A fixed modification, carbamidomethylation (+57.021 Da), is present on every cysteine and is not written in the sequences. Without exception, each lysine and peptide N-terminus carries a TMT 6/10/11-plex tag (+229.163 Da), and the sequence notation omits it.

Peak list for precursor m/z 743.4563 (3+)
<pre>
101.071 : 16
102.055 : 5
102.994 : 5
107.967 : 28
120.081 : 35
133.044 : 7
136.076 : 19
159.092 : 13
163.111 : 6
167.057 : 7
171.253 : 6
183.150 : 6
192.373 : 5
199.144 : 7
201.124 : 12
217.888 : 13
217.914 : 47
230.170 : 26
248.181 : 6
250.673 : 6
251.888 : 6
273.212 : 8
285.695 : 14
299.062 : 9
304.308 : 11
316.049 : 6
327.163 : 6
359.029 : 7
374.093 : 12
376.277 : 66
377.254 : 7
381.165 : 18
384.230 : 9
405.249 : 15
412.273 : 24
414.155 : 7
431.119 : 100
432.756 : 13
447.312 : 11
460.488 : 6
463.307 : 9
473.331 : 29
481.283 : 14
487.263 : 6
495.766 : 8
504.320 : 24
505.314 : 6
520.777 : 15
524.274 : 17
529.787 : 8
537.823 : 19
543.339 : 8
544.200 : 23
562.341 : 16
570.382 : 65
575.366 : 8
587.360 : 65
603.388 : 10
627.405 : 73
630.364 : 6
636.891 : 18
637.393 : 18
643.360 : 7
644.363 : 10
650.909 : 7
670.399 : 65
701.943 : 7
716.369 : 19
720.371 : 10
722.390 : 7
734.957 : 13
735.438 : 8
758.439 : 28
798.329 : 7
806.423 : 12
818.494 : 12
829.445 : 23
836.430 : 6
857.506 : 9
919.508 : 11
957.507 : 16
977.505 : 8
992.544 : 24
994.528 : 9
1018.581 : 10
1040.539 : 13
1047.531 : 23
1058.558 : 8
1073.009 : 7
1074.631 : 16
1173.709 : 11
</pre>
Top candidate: TPLEPPPIVVVVMGPPK 0.99
Mods: only the fixed ones
Molecular formula: C100[13C]8H180N20[15N]2O25S
Monoisotopic mass: 2227.3420 Da
Precursor mass error: +2.3 ppm
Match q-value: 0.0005
Protein: BMS1 ribosome biogenesis factor (Bms1, A0A096MJ94)
Species: Rattus norvegicus
Order taken from the database: T1-E4, P5-V9
Peak assignments:
mz,ion
102.06,immonium E
230.17,tag ion
285.70,y3^2+
376.28,y1
405.25,internal PPPI
473.33,y2
504.32,internal PPPIV
570.38,y3
603.39,internal PPPIVV
627.41,y4
670.40,b4
758.44,y5
857.51,y6
1173.71,b9

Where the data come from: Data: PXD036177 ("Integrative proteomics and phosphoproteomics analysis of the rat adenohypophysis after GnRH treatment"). The sample is from Rattus norvegicus. The sample: material: adenohypophysis; multiplexed conditions: negative control and GnRH (gonadorelin) treated. Proteolysis was carried out with trypsin. The instrument in this experiment was Q Exactive HF; ions were fragmented by HCD.